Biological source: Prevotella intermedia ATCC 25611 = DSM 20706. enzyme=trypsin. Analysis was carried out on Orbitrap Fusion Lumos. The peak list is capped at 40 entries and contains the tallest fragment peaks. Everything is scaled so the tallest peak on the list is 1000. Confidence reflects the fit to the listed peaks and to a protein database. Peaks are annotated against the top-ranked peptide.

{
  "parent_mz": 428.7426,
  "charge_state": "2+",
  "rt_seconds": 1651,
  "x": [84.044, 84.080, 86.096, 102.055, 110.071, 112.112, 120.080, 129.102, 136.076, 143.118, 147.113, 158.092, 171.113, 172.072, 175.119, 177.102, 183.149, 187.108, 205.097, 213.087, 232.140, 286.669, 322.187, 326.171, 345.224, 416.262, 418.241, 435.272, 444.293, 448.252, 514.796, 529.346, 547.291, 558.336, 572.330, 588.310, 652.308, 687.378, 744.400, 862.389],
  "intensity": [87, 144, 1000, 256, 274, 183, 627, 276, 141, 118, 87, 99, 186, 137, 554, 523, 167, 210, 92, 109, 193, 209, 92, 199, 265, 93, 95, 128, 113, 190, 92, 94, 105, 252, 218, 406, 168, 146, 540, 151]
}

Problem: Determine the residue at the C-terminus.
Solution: It is arginine (R).

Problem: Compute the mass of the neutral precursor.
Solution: Computed: 855.471 Da. Method: (m/z − 1.00728) × 2.

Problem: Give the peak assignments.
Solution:
  175.119 y1
  322.187 y2
  435.272 y3
  572.330 y4
  286.669 y4^2
  172.072 b2
  158.092 y1-NH3
  418.241 y3-NH3
  86.096 imm. L/I
  110.071 imm. H
  120.080 imm. F

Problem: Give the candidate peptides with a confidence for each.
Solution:
* NGIHIFR (99%)

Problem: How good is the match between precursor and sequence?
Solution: A theoretical m/z of 428.7430 puts the error at -1.0 ppm.